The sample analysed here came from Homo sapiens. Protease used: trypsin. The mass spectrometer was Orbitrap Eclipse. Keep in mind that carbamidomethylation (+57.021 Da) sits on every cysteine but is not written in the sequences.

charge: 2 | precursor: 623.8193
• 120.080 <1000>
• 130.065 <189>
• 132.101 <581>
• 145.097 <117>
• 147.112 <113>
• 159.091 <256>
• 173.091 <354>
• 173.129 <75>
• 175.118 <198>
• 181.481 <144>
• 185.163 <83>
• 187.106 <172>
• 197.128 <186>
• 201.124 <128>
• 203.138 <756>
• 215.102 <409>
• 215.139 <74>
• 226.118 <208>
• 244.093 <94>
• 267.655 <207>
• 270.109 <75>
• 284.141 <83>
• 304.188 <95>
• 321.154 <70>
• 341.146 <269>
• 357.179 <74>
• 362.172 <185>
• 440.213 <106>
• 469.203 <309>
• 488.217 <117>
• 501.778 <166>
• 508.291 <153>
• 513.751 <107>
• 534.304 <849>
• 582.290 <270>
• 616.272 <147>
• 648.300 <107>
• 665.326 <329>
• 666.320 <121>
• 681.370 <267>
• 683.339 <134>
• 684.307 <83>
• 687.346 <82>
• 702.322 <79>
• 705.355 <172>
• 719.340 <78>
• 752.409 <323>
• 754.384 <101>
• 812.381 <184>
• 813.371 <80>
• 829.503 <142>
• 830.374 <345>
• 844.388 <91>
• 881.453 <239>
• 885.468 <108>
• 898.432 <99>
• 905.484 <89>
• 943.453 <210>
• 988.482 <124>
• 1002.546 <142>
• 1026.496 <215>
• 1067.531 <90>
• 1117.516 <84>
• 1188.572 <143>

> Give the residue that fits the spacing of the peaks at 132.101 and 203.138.
Peak-to-peak difference 71.037; matches alanine (A), residue mass 71.037.

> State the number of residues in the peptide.
11 residues.

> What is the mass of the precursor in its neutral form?
Result 1245.624 Da; calc: (m/z − 1.00728) × 2.

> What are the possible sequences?
VDFPQDQLTAL, 0.99

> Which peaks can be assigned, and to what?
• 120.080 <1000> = immonium F
• 130.065 <189> = ?
• 132.101 <581> = y(1)
• 145.097 <117> = ?
• 147.112 <113> = ?
• 159.091 <256> = ?
• 173.091 <354> = ?
• 173.129 <75> = ?
• 175.118 <198> = ?
• 181.481 <144> = ?
• 185.163 <83> = ?
• 187.106 <172> = a(2)
• 197.128 <186> = ?
• 201.124 <128> = ?
• 203.138 <756> = y(2)
• 215.102 <409> = b(2)
• 215.139 <74> = ?
• 226.118 <208> = ?
• 244.093 <94> = ?
• 267.655 <207> = ?
• 270.109 <75> = ?
• 284.141 <83> = ?
• 304.188 <95> = y(3)
• 321.154 <70> = ?
• 341.146 <269> = int PQD
• 357.179 <74> = int DQL
• 362.172 <185> = b(3)
• 440.213 <106> = ?
• 469.203 <309> = int PQDQ
• 488.217 <117> = int DFPQ
• 501.778 <166> = ?
• 508.291 <153> = ?
• 513.751 <107> = ?
• 534.304 <849> = ?
• 582.290 <270> = int PQDQL
• 616.272 <147> = ?
• 648.300 <107> = ?
• 665.326 <329> = ?
• 666.320 <121> = ?
• 681.370 <267> = ?
• 683.339 <134> = int PQDQLT
• 684.307 <83> = b(6)-H2O
• 687.346 <82> = ?
• 702.322 <79> = b(6)
• 705.355 <172> = ?
• 719.340 <78> = ?
• 752.409 <323> = ?
• 754.384 <101> = ?
• 812.381 <184> = ?
• 813.371 <80> = ?
• 829.503 <142> = ?
• 830.374 <345> = b(7)
• 844.388 <91> = ?
• 881.453 <239> = ?
• 885.468 <108> = y(8)
• 898.432 <99> = ?
• 905.484 <89> = ?
• 943.453 <210> = b(8)
• 988.482 <124> = ?
• 1002.546 <142> = ?
• 1026.496 <215> = b(9)-H2O
• 1067.531 <90> = ?
• 1117.516 <84> = ?
• 1188.572 <143> = ?